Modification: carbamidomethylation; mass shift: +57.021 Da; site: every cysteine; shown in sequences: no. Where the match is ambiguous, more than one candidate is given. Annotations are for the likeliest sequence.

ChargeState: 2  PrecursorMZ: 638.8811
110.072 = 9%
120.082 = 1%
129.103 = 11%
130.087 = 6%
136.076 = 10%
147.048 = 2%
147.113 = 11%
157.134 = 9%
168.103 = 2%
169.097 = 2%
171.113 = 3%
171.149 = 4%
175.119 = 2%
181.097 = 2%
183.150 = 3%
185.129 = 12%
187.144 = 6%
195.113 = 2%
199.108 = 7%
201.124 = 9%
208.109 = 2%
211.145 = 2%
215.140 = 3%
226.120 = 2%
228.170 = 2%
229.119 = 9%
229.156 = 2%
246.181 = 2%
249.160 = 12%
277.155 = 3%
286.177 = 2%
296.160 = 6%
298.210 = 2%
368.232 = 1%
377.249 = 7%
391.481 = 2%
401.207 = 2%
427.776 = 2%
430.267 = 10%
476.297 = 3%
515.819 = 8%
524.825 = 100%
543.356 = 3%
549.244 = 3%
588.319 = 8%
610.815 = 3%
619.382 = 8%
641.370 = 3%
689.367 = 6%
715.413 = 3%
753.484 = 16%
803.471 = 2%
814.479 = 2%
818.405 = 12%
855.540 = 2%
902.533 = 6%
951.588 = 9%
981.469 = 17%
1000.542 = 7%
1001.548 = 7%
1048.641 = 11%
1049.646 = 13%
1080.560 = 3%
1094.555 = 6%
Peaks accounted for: 147.113 [y1] | 246.181 [y2] | 430.267 [y4] | 543.356 [y5] | 753.484 [y7] | 377.249 [y7++] | 427.776 [y8++] | 951.588 [y9] | 476.297 [y9++] | 1048.641 [y10] | 524.825 [y10++] | 229.119 [b2] | 129.103 [y1-H2O] | 130.087 [y1-NH3] | 228.170 [y2-H2O] | 229.156 [y2-NH3] | 515.819 [y10-H2O++] | 201.124 [a2] | 171.113 [internal PT-CO] | 181.097 [internal PT-H2O] | 183.150 [internal PL-CO] | 195.113 [internal PP] | 199.108 [internal PT] | 211.145 [internal PL] | 296.160 [internal PPT] | 619.382 [internal PPTPLL] | 1049.646 [y10 isotope]
Top candidate: VQ(deam)PPTPLLPSVK (confidence 0.99)
PTMs: deamidation on Q2
Molecular formula: C60H101N13O17
Bond coverage: 8 of 11
Protein match: Bromodomain-containing protein 4 (BRD4, O60885)
Measured neutral mass: 1275.748 Da

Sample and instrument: Sample from Homo sapiens. Proteins were digested with trypsin. Precursors were fragmented using HCD.